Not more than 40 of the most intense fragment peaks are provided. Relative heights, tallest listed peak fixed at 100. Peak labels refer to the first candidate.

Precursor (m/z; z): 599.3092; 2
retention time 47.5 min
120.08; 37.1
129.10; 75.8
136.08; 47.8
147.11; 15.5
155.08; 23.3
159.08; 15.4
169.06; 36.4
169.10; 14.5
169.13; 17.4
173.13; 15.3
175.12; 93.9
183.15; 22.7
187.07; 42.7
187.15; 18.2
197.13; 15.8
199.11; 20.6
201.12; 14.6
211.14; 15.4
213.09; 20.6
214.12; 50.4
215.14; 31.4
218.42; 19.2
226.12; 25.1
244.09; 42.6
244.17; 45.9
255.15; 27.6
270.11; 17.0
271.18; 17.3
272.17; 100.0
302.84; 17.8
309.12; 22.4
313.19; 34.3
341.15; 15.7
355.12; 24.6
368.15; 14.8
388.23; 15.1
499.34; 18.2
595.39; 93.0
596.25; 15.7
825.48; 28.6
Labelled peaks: 272.17 y2 | 175.12 y1 | 595.39 y5 | 187.07 b2 | 244.09 b3 | 169.06 b2-18 | 825.48 y7 | 255.15 y2-17 | 355.12 b4-18 | 183.15 PL-28 internal | 211.14 PL internal | 159.08 a2
Call: [Acetyl]-SGGETEPLLPR 0.99
PTMs: acetylation on the N-terminus
Precursor error: +0.1 ppm
Share of listed intensity explained: 44%
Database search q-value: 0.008

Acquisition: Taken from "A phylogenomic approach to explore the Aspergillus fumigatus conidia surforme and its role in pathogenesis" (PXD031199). Sample details: material: conidial surface peptides (trypsin shaving); medium: potato dextrose agar. Peptides were generated by digestion with trypsin. The mass spectrometer used for acquisition was Q Exactive HF.